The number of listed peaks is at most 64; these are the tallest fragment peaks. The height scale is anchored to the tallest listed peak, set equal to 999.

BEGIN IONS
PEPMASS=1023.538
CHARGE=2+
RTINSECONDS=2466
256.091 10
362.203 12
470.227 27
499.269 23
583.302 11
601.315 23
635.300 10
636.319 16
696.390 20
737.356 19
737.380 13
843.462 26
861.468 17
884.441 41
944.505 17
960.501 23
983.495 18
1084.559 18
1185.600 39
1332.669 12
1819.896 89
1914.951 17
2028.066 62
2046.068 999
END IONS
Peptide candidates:
  LITGESLFTTVFTHHGTGK - high
Mods: none
Share of listed intensity explained: 90%
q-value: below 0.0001
Protein match: AIM24 family protein (CCNA_01172, A0A0H3C5S8)
Precursor neutral mass: 2045.061 Da
Labelled peaks:
m/z 362.203: y4
m/z 499.269: y5
m/z 636.319: y6
m/z 737.380: y7
m/z 884.441: y8
m/z 983.495: y9
m/z 1084.559: y10
m/z 1185.600: y11
m/z 1332.669: y12
m/z 1819.896: y17
m/z 601.315: b6
m/z 861.468: b8
m/z 1914.951: y18-H2O
m/z 583.302: b6-H2O
m/z 696.390: b7-H2O
m/z 843.462: b8-H2O
m/z 944.505: b9-H2O
m/z 2046.068: prec

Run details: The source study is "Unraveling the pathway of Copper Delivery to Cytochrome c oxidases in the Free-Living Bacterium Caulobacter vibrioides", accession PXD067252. The sample was taken from Caulobacter vibrioides NA1000. Conditions of this sample: strain: NA1000; material: whole cells. The protein sample was treated with trypsin for digestion. Measured on timsTOF Pro.